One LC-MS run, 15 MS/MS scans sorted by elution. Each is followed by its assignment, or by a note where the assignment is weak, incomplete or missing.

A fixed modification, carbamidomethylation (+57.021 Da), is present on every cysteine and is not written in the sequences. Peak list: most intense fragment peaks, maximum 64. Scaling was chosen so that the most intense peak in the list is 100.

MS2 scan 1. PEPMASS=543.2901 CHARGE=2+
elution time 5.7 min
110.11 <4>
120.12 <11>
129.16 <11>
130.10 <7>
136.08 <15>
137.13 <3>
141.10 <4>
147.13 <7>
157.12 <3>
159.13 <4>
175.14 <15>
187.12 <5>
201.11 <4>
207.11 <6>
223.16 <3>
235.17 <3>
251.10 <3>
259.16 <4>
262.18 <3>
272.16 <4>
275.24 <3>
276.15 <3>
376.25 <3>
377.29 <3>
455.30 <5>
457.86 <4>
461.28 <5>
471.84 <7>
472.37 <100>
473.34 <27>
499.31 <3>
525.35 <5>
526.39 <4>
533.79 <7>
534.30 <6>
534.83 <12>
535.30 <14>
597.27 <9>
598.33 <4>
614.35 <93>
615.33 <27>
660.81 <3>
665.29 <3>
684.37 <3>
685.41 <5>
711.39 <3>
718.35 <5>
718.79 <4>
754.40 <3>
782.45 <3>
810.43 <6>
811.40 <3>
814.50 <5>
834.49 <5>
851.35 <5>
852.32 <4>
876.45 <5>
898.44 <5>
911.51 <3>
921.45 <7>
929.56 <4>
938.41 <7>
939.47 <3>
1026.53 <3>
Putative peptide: RDINDPVTR - 0.99
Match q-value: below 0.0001; From protein: Sulfurtransferase (Nmar_0441, A9A5D8)
Assigned peaks:
175.14  y1
276.15  y2
472.37  y4
814.50  y7
929.56  y8
272.16  b2
499.31  b4
614.35  b5
711.39  b6
810.43  b7
157.12  y1-H2O
259.16  y2-NH3
455.30  y4-NH3
684.37  y6-NH3
597.27  b5-NH3
129.16  a1
782.45  a7
534.30  precursor-H2O++
473.34  y4 13C
598.33  b5-NH3 13C
615.33  b5 13C
811.40  b7 13C

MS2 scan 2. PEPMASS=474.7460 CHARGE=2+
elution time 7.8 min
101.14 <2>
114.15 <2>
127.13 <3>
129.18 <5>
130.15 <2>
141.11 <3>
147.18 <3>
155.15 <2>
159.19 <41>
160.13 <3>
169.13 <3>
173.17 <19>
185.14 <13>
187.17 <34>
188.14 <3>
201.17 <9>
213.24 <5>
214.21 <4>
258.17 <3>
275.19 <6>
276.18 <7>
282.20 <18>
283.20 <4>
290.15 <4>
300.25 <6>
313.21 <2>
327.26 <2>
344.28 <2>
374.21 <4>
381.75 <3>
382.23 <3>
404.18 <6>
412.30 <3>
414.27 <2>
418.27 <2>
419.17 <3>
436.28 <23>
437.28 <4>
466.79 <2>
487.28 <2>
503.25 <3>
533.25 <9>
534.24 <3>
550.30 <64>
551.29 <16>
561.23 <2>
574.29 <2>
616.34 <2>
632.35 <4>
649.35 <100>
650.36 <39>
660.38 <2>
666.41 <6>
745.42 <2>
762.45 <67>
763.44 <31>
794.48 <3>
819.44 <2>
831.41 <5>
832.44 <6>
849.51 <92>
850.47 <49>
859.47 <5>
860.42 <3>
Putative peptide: VSIVNCEK - 0.99
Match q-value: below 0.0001; From protein: Large ribosomal subunit protein uL13 (rpl13, A9A5C3)
Assigned peaks:
147.18  y1
276.18  y2
436.28  y3
550.30  y4
649.35  y5
762.45  y6
381.75  y6++
849.51  y7
187.17  b2
300.25  b3
129.18  y1-H2O
258.17  y2-H2O
418.27  y3-H2O
419.17  y3-NH3
533.25  y4-NH3
632.35  y5-NH3
745.42  y6-NH3
831.41  y7-H2O
832.44  y7-NH3
169.13  b2-H2O
282.20  b3-H2O
159.19  a2
437.28  y3 13C
534.24  y4-NH3 13C
551.29  y4 13C
650.36  y5 13C
763.44  y6 13C
850.47  y7 13C

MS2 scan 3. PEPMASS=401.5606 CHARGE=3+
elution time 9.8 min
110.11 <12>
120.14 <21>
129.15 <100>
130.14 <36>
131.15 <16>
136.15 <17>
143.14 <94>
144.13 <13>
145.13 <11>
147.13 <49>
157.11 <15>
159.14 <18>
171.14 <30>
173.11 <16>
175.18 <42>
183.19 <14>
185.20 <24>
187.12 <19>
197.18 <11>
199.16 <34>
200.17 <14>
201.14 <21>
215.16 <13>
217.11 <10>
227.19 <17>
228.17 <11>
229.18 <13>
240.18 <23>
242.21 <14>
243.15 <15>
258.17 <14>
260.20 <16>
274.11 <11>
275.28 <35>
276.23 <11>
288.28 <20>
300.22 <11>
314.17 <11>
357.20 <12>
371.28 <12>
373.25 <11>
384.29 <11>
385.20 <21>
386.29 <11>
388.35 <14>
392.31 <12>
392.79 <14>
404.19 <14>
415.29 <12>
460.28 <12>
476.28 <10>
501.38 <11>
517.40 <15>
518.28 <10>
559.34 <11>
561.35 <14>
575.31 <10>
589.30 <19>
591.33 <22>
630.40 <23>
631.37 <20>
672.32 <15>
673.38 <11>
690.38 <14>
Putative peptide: INTEGLDSILK - 0.85
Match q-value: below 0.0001; From protein: Protein GrpE (Nmar_0095, A9A134)
Assigned peaks:
147.13  y1
260.20  y2
460.28  y4
575.31  y5
288.28  y5++
258.17  b5++
129.15  y1-H2O
373.25  y3 or y7++

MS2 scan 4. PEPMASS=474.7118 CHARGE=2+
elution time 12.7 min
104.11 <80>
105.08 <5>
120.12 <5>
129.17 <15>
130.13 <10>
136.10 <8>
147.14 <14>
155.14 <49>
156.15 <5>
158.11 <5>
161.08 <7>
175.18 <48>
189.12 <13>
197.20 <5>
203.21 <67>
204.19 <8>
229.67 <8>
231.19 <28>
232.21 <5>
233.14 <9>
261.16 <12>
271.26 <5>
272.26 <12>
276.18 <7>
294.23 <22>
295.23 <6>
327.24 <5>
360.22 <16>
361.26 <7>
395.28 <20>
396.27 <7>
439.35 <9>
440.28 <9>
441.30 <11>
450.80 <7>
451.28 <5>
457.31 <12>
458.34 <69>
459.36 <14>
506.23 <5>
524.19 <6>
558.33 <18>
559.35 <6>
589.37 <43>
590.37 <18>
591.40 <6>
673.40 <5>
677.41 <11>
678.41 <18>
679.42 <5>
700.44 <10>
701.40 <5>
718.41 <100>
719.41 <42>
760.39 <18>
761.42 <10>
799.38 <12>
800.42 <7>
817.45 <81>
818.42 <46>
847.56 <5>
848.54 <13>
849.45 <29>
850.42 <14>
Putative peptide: MGSDYTFK - 0.99
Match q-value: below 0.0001; From protein: Chaperone protein DnaK (dnaK, A9A135)
Assigned peaks:
147.14  y1
294.23  y2
395.28  y3
558.33  y4
673.40  y5
760.39  y6
817.45  y7
189.12  b2
129.17  y1-H2O
799.38  y7-H2O
161.08  a2
120.12  imm F
136.10  imm Y
396.27  y3 13C
559.35  y4 13C
761.42  y6 13C
818.42  y7 13C

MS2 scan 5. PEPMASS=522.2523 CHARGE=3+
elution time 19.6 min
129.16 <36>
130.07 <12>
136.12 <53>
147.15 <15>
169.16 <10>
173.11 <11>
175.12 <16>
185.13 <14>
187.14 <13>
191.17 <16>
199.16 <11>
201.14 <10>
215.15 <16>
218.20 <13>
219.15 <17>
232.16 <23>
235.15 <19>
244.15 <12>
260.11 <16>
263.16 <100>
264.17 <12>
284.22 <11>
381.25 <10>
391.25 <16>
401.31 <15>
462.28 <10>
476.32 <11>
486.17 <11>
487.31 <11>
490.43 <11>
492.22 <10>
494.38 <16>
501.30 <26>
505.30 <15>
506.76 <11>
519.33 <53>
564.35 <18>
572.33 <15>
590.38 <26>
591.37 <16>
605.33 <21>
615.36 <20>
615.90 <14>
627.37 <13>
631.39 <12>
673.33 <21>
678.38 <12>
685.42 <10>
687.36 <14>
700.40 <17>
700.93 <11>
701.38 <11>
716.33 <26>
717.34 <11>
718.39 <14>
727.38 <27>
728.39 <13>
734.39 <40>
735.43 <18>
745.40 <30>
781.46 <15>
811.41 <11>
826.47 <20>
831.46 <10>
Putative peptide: MKDLETLEEEEAK - 0.99
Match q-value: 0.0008; From protein: Small ribosomal subunit protein uS3 (rps3, A9A5I9)
Assigned peaks:
147.15  y1
218.20  y2
476.32  y4
605.33  y5
734.39  y6
260.11  b2
718.39  b6
831.46  b7
129.16  y1-H2O
232.16  a2
735.43  y6 13C

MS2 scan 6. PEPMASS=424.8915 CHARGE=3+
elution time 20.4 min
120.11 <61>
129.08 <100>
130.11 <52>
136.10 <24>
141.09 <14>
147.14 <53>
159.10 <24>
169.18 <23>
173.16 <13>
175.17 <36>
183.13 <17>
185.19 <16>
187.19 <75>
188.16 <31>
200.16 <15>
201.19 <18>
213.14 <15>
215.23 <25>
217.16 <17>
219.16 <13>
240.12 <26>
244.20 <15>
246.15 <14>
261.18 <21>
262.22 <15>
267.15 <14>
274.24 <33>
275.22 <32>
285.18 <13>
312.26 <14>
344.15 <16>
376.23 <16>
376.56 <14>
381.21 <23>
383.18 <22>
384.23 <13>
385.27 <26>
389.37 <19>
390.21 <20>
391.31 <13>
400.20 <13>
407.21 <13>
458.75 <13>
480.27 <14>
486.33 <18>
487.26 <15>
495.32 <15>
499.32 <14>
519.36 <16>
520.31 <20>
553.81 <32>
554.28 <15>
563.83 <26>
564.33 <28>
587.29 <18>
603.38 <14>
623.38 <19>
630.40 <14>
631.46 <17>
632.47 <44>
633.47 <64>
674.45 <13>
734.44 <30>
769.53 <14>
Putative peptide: ADLCPDLDIIK - 0.85
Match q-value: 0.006; From protein: GTP-binding protein HSR1-related (Nmar_1534, A9A4X6)
Assigned peaks:
147.14  y1
407.21  y7++
563.83  b10++
129.08  y1-H2O
159.10  a2
187.19  b2 or y3++

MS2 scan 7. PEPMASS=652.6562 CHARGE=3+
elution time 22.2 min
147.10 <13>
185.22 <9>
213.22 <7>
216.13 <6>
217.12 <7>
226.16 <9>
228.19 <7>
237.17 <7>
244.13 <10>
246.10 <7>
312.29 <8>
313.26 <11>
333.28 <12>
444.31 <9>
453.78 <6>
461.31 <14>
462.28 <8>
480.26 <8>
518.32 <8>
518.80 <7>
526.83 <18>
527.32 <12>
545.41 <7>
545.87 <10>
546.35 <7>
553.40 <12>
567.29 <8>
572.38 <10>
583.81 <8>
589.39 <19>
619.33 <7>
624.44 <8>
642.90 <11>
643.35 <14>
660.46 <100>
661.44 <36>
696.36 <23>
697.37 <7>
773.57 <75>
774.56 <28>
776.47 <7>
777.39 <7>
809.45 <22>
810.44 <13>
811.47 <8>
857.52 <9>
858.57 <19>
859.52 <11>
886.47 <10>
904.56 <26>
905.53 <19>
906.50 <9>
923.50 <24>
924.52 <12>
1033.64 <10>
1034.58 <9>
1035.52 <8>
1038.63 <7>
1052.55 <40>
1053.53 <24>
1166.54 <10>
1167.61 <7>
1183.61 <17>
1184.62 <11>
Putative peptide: LNHDSELNEMIAQQSVK - 0.99
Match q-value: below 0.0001; From protein: Uncharacterized protein (Nmar_1041, A9A3K5)
Assigned peaks:
147.10  y1
246.10  y2
333.28  y3
461.31  y4
589.39  y5
660.46  y6
773.57  y7
904.56  y8
1033.64  y9
480.26  b4
567.29  b5
696.36  b6
809.45  b7
923.50  b8
1052.55  b9
526.83  b9++
1183.61  b10
572.38  y5-NH3
1166.54  b10-NH3
661.44  y6 13C
697.37  b6 13C
774.56  y7 13C
810.44  b7 13C
924.52  b8 13C
1053.53  b9 13C
1167.61  b10-NH3 13C
1184.62  b10 13C

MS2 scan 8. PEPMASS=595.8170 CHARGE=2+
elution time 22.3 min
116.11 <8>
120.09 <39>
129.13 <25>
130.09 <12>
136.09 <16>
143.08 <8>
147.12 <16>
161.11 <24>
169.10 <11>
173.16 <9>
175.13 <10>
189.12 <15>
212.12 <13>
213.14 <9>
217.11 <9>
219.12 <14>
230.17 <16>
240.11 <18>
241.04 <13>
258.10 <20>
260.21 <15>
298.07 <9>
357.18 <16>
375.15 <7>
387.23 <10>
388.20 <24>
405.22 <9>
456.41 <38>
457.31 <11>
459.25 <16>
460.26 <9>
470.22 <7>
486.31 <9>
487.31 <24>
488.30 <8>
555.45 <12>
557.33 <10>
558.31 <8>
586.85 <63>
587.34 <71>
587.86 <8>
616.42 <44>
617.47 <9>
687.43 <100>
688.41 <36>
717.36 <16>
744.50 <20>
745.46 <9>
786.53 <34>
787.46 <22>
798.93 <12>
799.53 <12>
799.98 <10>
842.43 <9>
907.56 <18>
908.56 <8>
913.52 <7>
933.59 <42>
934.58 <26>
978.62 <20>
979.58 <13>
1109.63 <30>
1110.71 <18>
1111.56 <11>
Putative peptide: QEFVACPVLK - 0.99
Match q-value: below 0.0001; From protein: Uncharacterized protein (Nmar_0659, A9A3C6)
Assigned peaks:
147.12  y1
260.21  y2
456.41  y4
616.42  y5
687.43  y6
786.53  y7
933.59  y8
258.10  b2
405.22  b3
129.13  y1-H2O
240.11  b2-H2O
387.23  b3-H2O
388.20  b3-NH3
486.31  b4-H2O
487.31  b4-NH3
557.33  b5-H2O
717.36  b6-H2O
913.52  b8-H2O
230.17  a2
586.85  precursor-H2O++
120.09  imm F
457.31  y4 13C
488.30  b4-NH3 13C
617.47  y5 13C
688.41  y6 13C
934.58  y8 13C

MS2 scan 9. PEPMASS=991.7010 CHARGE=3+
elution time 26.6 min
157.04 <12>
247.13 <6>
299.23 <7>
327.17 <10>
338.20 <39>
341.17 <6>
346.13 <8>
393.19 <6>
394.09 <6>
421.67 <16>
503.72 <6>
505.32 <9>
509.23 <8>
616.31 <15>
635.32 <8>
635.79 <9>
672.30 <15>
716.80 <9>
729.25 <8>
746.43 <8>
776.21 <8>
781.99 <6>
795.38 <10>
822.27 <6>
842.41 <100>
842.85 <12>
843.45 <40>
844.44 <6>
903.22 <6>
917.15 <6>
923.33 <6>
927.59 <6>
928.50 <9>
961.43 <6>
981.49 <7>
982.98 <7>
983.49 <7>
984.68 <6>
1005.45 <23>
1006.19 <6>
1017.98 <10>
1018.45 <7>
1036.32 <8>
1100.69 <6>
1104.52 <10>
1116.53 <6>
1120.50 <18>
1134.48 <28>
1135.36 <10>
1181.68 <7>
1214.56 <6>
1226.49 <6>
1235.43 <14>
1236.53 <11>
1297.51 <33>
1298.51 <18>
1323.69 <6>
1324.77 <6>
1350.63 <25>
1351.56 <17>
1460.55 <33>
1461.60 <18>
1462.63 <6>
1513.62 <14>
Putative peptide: YEDETHDEDYYYDDDYPEYDYR - 0.90
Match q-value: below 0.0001; From protein: Uncharacterized protein (Nmar_0377, A9A574)
Assigned peaks:
338.20  y2
616.31  y4
842.41  y6
421.67  y6++
1005.45  y7
1120.50  y8
1235.43  y9
1350.63  y10
1513.62  y11
1134.48  b9
1297.51  b10
1460.55  b11
927.59  b14++
509.23  a4
1135.36  b9 13C
1236.53  y9 13C
1298.51  b10 13C
1351.56  y10 13C
1461.60  b11 13C

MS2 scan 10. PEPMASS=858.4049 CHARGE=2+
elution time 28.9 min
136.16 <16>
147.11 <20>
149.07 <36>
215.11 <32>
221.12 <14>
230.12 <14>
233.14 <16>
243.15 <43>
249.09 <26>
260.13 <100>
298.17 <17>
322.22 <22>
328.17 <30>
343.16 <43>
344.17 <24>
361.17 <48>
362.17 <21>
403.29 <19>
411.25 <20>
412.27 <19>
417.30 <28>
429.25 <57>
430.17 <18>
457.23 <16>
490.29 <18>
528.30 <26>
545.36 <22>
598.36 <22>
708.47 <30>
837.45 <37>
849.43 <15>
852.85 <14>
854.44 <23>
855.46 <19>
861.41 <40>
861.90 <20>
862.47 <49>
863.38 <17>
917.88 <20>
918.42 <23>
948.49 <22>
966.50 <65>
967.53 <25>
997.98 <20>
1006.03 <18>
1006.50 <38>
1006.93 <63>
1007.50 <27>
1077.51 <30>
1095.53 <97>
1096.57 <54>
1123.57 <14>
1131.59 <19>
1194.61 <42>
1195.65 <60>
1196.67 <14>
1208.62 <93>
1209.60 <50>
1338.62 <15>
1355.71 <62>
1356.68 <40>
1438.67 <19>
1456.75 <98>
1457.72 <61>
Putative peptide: MQTFLEEEYQNGVK - 0.99
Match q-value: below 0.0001; From protein: Deoxyhypusine synthase (Nmar_0648, A9A3B5)
Assigned peaks:
147.11  y1
417.30  y4
545.36  y5
708.47  y6
837.45  y7
966.50  y8
1095.53  y9
1208.62  y10
1355.71  y11
1456.75  y12
260.13  b2
361.17  b3
528.30  y5-NH3
948.49  y8-H2O
1338.62  y11-NH3
1438.67  y12-H2O
243.15  b2-NH3
343.16  b3-H2O
490.29  b4-H2O
861.41  b7-H2O
849.43  precursor-H2O++
136.16  imm Y
967.53  y8 13C
1096.57  y9 13C
1209.60  y10 13C
1356.68  y11 13C
1457.72  y12 13C

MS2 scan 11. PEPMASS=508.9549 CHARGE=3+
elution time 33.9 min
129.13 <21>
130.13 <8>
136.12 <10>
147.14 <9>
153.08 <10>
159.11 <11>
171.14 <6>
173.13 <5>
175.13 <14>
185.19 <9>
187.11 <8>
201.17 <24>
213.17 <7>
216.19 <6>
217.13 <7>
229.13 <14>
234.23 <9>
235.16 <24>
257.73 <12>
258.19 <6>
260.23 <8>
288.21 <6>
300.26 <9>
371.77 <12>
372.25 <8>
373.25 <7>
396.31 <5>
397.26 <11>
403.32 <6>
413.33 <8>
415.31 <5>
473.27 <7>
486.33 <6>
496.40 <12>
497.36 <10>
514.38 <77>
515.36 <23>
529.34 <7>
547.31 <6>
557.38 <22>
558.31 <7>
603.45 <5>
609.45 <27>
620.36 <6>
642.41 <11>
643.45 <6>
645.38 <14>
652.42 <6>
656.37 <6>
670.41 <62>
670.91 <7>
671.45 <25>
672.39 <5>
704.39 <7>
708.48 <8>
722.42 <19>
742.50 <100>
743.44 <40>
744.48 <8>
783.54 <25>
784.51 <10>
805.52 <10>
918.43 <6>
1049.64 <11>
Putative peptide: KEDLALIPMPIER - 0.99
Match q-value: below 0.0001; From protein: Gamma-glutamyltransferase (Nmar_1004, A9A3G8)
Assigned peaks:
175.13  y1
514.38  y4
257.73  y4++
645.38  y5
742.50  y6
371.77  y6++
258.19  b2
373.25  b3
187.11  b3++
486.33  b4
557.38  b5
670.41  b6
783.54  b7
496.40  y4-H2O
652.42  b6-H2O
529.34  a5
515.36  y4 13C
558.31  b5 13C
743.44  y6 13C
784.51  b7 13C

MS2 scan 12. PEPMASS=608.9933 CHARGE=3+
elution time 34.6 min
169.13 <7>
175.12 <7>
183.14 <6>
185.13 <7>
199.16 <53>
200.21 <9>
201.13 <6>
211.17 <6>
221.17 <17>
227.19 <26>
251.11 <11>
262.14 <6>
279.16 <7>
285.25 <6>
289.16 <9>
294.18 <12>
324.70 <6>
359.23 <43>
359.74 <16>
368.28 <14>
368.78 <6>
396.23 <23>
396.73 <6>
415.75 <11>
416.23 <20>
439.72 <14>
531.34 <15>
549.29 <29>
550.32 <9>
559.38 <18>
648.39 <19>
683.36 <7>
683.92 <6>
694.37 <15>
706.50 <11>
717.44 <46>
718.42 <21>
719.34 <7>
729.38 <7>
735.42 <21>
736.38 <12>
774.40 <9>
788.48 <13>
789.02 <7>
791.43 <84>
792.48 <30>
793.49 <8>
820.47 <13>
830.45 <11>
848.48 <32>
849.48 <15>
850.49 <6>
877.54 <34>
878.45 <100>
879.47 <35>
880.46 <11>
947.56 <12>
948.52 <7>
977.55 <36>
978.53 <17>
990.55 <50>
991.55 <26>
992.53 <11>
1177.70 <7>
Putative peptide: HGVPSAVSLVSPYLENR - 0.99
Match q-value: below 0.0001; From protein: Adenylyl-sulfate kinase (Nmar_0023, A9A514)
Assigned peaks:
175.12  y1
289.16  y2
531.34  y4
694.37  y5
791.43  y6
396.23  y6++
878.45  y7
439.72  y7++
977.55  y8
1177.70  y10
294.18  b3
549.29  b6
648.39  b7
324.70  b7++
735.42  b8
368.28  b8++
848.48  b9
947.56  b10
774.40  y6-NH3
359.23  b8-H2O++
830.45  b9-H2O
415.75  b9-H2O++
717.44  y13++ or b8-H2O
550.32  b6 13C
736.38  b8 13C
792.48  y6 13C
849.48  b9 13C
879.47  y7 13C
948.52  b10 13C
978.53  y8 13C

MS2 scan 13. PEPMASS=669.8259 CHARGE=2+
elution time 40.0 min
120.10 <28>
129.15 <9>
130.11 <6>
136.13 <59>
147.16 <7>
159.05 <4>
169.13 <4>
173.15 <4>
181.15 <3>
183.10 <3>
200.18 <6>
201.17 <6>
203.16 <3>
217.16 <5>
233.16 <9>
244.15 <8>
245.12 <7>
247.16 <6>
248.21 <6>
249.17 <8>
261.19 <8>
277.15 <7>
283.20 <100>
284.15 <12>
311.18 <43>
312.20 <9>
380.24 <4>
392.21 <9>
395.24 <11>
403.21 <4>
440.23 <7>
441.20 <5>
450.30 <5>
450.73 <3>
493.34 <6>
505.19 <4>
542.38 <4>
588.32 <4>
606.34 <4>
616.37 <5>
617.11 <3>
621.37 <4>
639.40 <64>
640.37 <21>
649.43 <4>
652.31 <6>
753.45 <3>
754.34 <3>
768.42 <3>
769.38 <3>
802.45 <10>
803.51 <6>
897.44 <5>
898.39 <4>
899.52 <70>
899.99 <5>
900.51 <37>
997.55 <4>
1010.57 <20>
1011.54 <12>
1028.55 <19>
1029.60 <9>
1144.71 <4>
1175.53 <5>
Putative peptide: YFEPYPFFTK - 0.99
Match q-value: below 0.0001; From protein: Glutamate-1-semialdehyde 2,1-aminomutase (hemL, A9A1A0)
Assigned peaks:
147.16  y1
248.21  y2
395.24  y3
542.38  y4
639.40  y5
802.45  y6
899.52  y7
450.30  y7++
1028.55  y8
588.32  y9++
311.18  b2
440.23  b3
129.15  y1-H2O
621.37  y5-H2O
1010.57  y8-H2O
283.20  a2
769.38  a6
120.10  imm F
640.37  y5 13C
803.51  y6 13C
1029.60  y8 13C

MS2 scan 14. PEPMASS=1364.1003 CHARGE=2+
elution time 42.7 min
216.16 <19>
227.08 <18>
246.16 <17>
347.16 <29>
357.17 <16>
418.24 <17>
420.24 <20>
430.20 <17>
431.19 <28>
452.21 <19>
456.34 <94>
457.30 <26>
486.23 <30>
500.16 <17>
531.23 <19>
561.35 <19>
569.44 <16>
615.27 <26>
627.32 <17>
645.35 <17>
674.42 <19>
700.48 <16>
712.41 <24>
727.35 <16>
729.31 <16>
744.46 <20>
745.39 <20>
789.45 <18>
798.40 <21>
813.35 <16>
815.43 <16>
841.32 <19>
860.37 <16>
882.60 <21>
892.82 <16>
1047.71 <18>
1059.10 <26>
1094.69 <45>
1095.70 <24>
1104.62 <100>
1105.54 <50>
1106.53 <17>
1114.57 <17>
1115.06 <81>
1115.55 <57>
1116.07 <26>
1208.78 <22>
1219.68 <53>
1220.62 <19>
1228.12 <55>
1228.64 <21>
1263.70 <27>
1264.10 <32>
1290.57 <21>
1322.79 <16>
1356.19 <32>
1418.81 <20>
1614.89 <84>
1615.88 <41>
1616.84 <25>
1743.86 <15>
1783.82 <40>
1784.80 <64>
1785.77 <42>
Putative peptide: TNMALGGVAEPCEVTQEMEEMCIK - 0.90
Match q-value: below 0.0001; From protein: Lysine biosynthesis enzyme LysX (Nmar_1295, A9A1L2)
Assigned peaks:
420.24  y3
1783.82  y14
216.16  b2
347.16  b3
418.24  b4
531.23  b5
645.35  b7
744.46  b8
815.43  b9
627.32  b7-H2O
727.35  b8-NH3
798.40  b9-NH3

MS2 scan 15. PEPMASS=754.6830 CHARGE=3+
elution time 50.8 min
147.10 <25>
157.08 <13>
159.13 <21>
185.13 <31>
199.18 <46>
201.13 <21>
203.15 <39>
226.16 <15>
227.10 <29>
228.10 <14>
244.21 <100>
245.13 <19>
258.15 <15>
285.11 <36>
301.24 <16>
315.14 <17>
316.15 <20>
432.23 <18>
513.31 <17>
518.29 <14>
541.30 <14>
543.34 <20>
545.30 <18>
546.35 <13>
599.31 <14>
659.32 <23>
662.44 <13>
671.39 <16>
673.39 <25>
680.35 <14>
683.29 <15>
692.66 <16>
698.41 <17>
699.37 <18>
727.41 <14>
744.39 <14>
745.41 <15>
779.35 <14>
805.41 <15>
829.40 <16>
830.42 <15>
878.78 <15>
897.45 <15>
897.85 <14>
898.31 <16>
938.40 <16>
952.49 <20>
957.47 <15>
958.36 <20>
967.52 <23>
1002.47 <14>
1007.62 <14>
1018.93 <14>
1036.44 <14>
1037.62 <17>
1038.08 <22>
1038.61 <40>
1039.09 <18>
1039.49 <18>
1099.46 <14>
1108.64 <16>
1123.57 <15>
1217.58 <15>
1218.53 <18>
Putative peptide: DAYVTNAQGVFSANGQDYDVK - 0.60
Assigned peaks:
147.10  y1
938.40  y8
1038.61  y19++
159.13  a2

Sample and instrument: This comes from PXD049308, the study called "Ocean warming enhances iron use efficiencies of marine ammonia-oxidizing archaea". The sample was prepared from Nitrosopumilus maritimus SCM1. Sample conditions: strain: SCM1; material: whole cells; medium: trace metal clean medium with 1 mM ammonia. Protein cleavage by trypsin. The mass spectrometer was Orbitrap Fusion. Fragment tolerance: 0.5 m/z.